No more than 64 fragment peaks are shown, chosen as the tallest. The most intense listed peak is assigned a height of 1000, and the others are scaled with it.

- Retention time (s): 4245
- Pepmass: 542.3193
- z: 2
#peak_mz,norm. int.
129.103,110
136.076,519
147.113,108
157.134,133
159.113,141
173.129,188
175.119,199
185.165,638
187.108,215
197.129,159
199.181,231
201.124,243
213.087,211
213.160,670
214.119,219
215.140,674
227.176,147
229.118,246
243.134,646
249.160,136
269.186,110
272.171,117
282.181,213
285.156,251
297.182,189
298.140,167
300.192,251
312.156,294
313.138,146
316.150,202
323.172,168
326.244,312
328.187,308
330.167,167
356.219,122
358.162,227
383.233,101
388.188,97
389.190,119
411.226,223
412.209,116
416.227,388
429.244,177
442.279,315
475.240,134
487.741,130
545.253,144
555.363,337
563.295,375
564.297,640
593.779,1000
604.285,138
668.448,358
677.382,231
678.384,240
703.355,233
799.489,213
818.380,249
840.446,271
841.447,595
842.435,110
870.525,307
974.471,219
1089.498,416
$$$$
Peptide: VNAMLLGIPR
Reliability: very likely, 90%
Other contenders: none in contention
PTMs: none | Elemental formula: C48H86N14O12S | Theoretical neutral mass: 1082.6270 Da | Error: -2.8 ppm | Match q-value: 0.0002 | Precursor neutral mass: 1082.624 Da
Fragment annotation:
- 175.119: y1
- 214.119: b2
- 272.171: y2
- 285.156: b3
- 442.279: y4
- 555.363: y5
- 668.448: y6
- 799.489: y7
- 870.525: y8

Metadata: Source species: Moorella thermoacetica ATCC 39073. Sample details: strain: ATCC 39073. Peptides were generated by digestion with trypsin. Fragment spectra were generated by HCD and measured on Orbitrap Fusion Lumos.